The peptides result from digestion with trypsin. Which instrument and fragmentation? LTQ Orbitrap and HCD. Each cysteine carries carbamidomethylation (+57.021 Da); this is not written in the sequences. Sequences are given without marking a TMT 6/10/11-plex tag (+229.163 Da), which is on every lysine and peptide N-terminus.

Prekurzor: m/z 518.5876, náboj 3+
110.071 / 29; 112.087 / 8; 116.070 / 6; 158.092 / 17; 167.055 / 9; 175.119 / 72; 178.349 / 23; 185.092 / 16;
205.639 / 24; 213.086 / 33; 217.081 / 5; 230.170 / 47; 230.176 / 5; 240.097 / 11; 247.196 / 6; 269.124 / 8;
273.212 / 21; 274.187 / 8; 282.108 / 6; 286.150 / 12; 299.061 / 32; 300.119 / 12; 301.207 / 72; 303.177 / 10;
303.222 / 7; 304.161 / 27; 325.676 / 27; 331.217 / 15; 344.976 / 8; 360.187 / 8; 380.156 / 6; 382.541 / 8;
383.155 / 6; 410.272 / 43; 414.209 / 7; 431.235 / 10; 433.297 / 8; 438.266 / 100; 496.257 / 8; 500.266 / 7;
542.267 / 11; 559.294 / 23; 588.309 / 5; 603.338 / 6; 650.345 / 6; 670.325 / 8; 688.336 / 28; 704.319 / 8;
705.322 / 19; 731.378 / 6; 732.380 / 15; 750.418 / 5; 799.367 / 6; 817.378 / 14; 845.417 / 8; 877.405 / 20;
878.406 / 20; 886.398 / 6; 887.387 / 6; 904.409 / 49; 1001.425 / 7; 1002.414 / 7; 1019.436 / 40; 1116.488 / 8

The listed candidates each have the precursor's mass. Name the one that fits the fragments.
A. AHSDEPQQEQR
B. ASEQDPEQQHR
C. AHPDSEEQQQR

C, peptide AHPDSEEQQQR. For the b and y ions, the match counts are 6 for A, 2 for B and 13 for C.

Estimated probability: 99%
Marked peaks:
438.27	b2
301.21	b1
175.12	y1
904.41	y7
230.17	tag ion
410.27	a2
1019.44	y8
213.09	PD internal
110.07	Imm-H
688.34	y5
325.68	b4++
559.29	y4
273.21	a1
158.09	y1-NH3
185.09	PD-CO internal
817.38	y6
286.15	y2-NH3
300.12	PDS internal
542.27	y4-NH3
303.18	y2
431.24	y3
360.19	b5-H2O++
670.33	y5-H2O
1116.49	y9
112.09	Imm-R-NH3
1001.43	y8-H2O
1002.41	y8-NH3
414.21	y3-NH3
282.11	PDS-H2O internal
799.37	y6-H2O
886.40	y7-H2O
650.35	b4
887.39	y7-NH3
217.08	SE internal